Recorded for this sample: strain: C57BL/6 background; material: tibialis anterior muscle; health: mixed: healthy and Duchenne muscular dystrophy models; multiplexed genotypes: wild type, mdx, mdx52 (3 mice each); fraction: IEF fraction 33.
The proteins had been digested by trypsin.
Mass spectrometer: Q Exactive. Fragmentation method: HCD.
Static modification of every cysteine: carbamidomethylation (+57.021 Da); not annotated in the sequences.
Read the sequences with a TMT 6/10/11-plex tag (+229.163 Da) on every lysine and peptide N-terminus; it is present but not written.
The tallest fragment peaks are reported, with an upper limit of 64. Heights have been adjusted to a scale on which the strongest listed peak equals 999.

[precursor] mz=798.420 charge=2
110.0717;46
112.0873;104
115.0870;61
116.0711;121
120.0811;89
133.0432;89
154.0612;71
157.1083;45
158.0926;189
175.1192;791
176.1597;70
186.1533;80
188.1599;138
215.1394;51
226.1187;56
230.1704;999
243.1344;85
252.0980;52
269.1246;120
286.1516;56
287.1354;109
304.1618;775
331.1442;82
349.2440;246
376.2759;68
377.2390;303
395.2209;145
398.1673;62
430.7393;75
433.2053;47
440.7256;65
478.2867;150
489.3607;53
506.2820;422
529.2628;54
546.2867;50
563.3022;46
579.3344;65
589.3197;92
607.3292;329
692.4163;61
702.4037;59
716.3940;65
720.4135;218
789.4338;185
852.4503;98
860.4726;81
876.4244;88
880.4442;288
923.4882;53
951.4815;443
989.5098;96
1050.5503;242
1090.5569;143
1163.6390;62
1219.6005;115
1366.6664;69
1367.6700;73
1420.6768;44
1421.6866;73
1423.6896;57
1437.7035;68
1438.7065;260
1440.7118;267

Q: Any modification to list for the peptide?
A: Nope.

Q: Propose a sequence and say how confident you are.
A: FETLCAVLEER - 0.99

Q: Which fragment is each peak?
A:
- 175.1192: y1
- 304.1618: y2
- 433.2053: y3
- 546.2867: y4
- 716.3940: y6
- 876.4244: y7
- 989.5098: y8
- 1090.5569: y9
- 1219.6005: y10
- 377.2390: b1
- 506.2820: b2
- 607.3292: b3
- 720.4135: b4
- 880.4442: b5
- 951.4815: b6
- 1050.5503: b7
- 1163.6390: b8
- 157.1083: y1-H2O
- 158.0926: y1-NH3
- 286.1516: y2-H2O
- 287.1354: y2-NH3
- 529.2628: y4-NH3
- 589.3197: b3-H2O
- 702.4037: b4-H2O
- 349.2440: a1
- 478.2867: a2
- 579.3344: a3
- 692.4163: a4
- 852.4503: a5
- 923.4882: a6
- 215.1394: int. TL
- 243.1344: int. LE
- 331.1442: int. CAV
- 112.0873: imm. R-NH3
- 120.0811: imm. F
- 133.0432: imm. C(cam)
- 230.1704: tag ion